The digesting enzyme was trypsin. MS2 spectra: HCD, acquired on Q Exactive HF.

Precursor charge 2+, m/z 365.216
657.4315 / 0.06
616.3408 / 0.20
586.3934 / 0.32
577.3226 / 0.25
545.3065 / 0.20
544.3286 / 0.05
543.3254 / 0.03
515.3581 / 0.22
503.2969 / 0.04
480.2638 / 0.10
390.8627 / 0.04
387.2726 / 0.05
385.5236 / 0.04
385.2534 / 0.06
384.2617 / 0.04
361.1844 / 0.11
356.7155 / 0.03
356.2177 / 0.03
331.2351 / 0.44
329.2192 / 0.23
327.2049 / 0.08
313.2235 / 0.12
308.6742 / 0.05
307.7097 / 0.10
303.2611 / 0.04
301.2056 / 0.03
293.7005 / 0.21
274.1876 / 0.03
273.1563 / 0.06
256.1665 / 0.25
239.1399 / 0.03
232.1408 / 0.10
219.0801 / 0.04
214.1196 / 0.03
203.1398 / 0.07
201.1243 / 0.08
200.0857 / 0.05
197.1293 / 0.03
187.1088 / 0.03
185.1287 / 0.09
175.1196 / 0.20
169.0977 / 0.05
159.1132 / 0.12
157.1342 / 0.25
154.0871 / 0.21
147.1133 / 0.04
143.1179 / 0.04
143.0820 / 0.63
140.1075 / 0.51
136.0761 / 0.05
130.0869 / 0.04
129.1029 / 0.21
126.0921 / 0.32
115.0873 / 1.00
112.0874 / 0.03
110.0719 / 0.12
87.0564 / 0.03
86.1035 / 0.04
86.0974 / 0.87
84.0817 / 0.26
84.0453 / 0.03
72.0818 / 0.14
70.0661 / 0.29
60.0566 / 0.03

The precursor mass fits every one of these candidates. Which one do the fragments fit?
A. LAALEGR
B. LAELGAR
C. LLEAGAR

A, that is, LAALEGR. For the b and y ions, the match counts are 9 for A, 6 for B and 4 for C.

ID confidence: 0.95
Assigned peaks:
84.0453 → E-H2O immonium
86.0974 → L/I immonium
112.0874 → R-NH3 immonium
157.1342 → a2
175.1196 → y1
185.1287 → b2
232.1408 → y2
256.1665 → b3
273.1563 → y5++
308.6742 → y6++
361.1844 → y3
545.3065 → y5
616.3408 → y6